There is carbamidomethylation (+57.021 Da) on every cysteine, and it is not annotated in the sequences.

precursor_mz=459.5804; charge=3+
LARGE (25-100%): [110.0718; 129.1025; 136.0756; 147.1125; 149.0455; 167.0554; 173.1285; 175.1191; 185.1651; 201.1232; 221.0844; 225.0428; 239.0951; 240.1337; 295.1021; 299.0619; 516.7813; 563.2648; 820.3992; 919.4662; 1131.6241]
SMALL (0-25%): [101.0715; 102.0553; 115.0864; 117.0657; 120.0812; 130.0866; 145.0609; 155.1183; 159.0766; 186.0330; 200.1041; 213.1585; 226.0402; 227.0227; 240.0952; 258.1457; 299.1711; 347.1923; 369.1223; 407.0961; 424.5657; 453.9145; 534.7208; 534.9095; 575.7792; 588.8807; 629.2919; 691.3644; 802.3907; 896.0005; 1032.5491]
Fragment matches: 102.0553 Imm-E, 117.0657 a(2), 129.1025 y(1)-H2O, 130.0866 y(1)-NH3, 145.0609 b(2), 147.1125 y(1), 258.1457 y(2)-H2O, 347.1923 y(3), 516.7813 y(9)^2, 563.2648 y(5), 691.3644 y(6), 802.3907 y(7)-H2O, 820.3992 y(7), 919.4662 y(8), 1032.5491 y(9), 1131.6241 y(10)
Candidate peptides:
1) SGTVLVEKSEAEK | almost certain, 99%
Modifications: none; Monoisotopic mass: 1375.7195 Da; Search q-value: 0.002; Source protein: Large ribosomal subunit protein uL5c (RPL5, O04603); Observed mass: 1375.719 Da

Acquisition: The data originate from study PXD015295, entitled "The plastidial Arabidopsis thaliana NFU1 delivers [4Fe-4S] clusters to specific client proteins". Sampled organism(s): Arabidopsis thaliana. Proteolysis was carried out with trypsin. MS instrument: Q Exactive. Multiply charged fragments may be listed at their singly charged m/z, since the data were charge-deconvoluted.